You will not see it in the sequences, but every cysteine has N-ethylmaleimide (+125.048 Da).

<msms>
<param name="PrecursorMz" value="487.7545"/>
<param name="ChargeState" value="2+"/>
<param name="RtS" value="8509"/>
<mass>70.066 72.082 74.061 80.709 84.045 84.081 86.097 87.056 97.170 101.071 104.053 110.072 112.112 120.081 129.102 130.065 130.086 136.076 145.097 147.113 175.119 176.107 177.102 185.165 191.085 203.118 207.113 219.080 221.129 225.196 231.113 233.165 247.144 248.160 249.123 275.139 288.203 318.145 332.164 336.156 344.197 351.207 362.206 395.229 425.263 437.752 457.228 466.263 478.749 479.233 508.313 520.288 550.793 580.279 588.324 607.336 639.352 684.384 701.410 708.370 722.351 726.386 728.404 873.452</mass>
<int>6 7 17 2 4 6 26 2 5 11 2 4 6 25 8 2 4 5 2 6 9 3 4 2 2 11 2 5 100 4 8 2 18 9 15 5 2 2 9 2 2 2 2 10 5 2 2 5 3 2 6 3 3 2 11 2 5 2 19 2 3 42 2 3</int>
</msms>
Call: TFSMLFTK (confidence 99%)
PTMs: none | Elemental formula: C46H71N9O12S | Theoretical neutral mass: 973.4943 Da | Explained intensity: 64% | Bond coverage: 7 of 7 | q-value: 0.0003 | From protein: Fiery mountain, isoform D (fmt, M9PEH8) | Protein's organism: Drosophila melanogaster
Assignments: 147.113 -> y1+, 248.160 -> y2+, 395.229 -> y3+, 508.313 -> y4+, 639.352 -> y5+, 726.386 -> y6+, 873.452 -> y7+, 249.123 -> b2+, 336.156 -> b3+, 580.279 -> b5+, 129.102 -> y1-H2O+, 130.086 -> y1-NH3+, 708.370 -> y6-H2O+, 231.113 -> b2-H2O+, 318.145 -> b3-H2O+, 74.061 -> a1+, 221.129 -> a2+, 478.749 -> p-H2O++, 191.085 -> int(SM-CO), 219.080 -> int(SM), 332.164 -> int(SML), 344.197 -> int(LFT-H2O), 362.206 -> int(LFT), 479.233 -> int(FSML), 84.081 -> immonium K-NH3, 86.097 -> immonium L/I, 104.053 -> immonium M, 120.081 -> immonium F

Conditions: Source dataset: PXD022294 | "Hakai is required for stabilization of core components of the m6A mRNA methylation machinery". The sample comes from Drosophila melanogaster. Sample details: strain: S2R+; material: cells; genotype: control knockdown (lacZ dsRNA). The digesting enzyme was trypsin. Spectra were acquired by HCD fragmentation; the instrument was Q Exactive Plus.